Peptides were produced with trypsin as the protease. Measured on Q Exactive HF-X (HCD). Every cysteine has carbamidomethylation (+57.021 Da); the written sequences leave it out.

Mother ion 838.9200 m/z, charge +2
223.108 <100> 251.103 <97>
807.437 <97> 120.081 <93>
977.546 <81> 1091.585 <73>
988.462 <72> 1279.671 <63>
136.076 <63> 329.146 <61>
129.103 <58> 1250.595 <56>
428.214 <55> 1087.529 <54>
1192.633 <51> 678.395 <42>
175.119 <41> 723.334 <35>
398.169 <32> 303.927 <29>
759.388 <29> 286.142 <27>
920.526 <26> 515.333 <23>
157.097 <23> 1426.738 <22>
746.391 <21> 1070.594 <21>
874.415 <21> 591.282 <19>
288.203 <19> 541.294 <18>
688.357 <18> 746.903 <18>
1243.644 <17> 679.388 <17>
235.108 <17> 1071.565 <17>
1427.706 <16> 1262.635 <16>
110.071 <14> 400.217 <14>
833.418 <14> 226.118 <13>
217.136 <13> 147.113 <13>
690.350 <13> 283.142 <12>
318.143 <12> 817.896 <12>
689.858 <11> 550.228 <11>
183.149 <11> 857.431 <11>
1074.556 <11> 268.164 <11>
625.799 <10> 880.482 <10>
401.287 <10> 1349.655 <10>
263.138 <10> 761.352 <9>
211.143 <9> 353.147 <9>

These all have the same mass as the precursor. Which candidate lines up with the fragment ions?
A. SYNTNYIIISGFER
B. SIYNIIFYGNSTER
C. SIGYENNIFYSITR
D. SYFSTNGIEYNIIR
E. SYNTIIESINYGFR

SYFSTNGIEYNIIR (D).

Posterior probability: 0.99
Interpreted peaks: 120.081 immonium F | 136.076 immonium Y | 175.119 y1 | 223.108 a2 | 235.108 internal-FS | 251.103 b2 | 288.203 y2 | 398.169 b3 | 401.287 y3 | 515.333 y4 | 678.395 y5 | 807.437 y6 | 920.526 y7 | 977.546 y8 | 1074.556 y9-NH3 | 1091.585 y9 | 1192.633 y10 | 1262.635 y11-NH3 | 1279.671 y11 | 1426.738 y12